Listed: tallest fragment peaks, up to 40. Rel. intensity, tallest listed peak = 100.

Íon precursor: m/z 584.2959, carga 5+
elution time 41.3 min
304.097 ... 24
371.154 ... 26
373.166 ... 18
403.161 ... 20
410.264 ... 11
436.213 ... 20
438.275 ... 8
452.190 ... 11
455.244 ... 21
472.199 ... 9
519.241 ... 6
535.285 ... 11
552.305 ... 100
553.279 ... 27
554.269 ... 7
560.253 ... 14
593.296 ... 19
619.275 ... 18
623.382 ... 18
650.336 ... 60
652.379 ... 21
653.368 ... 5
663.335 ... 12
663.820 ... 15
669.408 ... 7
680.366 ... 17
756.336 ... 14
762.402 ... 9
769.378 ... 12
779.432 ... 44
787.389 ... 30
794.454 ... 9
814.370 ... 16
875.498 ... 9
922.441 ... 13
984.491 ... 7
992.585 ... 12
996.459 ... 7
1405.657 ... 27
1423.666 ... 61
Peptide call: VPLGANVQIVM(+15.99)GDVTPASDLHHPFHLH [40%]; or VPLGANVQIVMGDVTPASDLH(+15.99)HPFHLH [10%]; or VPLGANVQIVMGDVTP(+15.99)ASDLHHPFHLH [5%]
Too few site-determining ions to place the modification firmly.
Measured neutral mass: 2916.443 Da
Ions assigned for the first candidate: 553.279 [y4], 650.336 [y5], 787.389 [y6], 438.275 [b5], 552.305 [b6], 779.432 [b8], 535.285 [b6-17], 762.402 [b8-17], 875.498 [b9-17], 371.154 [internal-PASD], 373.166 [internal-GDVT], 519.241 [internal-HHPF]

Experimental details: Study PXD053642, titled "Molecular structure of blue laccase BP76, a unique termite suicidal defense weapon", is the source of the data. Derived from Neocapritermes taracua. Purified BP76 reduced with TCEP, alkylated with chloroacetamide, digested with LysC then trypsin; nanoLC on C18 (5–35% ACN, 35 min) coupled to timsTOF SCP, positive-mode DDA PASEF. Experimental condition: material: purified blue laccase BP76 protein; extract: LysC and trypsin digest. Enzyme: trypsin. The peptides were measured on timsTOF SCP.